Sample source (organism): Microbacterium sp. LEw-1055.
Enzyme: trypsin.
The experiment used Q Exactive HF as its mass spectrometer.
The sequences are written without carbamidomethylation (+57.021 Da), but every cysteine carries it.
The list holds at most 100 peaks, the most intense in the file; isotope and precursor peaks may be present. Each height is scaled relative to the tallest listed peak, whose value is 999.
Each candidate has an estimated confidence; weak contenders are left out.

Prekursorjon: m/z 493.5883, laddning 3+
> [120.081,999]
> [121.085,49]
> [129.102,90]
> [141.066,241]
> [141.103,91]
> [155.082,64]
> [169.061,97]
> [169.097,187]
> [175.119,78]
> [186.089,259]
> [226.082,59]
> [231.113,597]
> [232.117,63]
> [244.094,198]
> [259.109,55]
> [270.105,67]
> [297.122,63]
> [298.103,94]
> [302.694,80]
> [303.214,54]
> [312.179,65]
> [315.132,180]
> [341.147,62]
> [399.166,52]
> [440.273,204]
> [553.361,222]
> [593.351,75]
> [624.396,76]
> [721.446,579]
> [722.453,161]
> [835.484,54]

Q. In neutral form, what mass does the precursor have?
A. Mass (neutral) 1477.743 Da, computed as (m/z − 1.00728) × 3.

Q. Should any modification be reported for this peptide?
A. Yes, specifically cyclisation to pyroglutamate on the N-terminus.

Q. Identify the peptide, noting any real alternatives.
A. [-17.0265]-QFANEANPAIHRK
Probability correct: 99%
Next best: -

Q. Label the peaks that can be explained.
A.
303.21,y2
440.27,y3
553.36,y4
624.40,y5
721.45,y6
835.48,y7
259.11,b2
129.10,y1-H2O
231.11,a2
141.10,int PA-CO
169.10,int PA
186.09,int AN
226.08,int NE-H2O
244.09,int NE
297.12,int ANE-H2O
315.13,int ANE
120.08,F immonium
121.09,F immonium isotope
232.12,a2 isotope
722.45,y6 isotope

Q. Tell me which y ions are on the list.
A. y2, y3, y4, y5, y6 and y7.

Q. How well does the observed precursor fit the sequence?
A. The deviation from the calculated m/z of 493.5881 is +0.3 ppm.

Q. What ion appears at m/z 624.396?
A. m/z 624.396 is y5: the last 5 residues (AIHRK), charge 1+.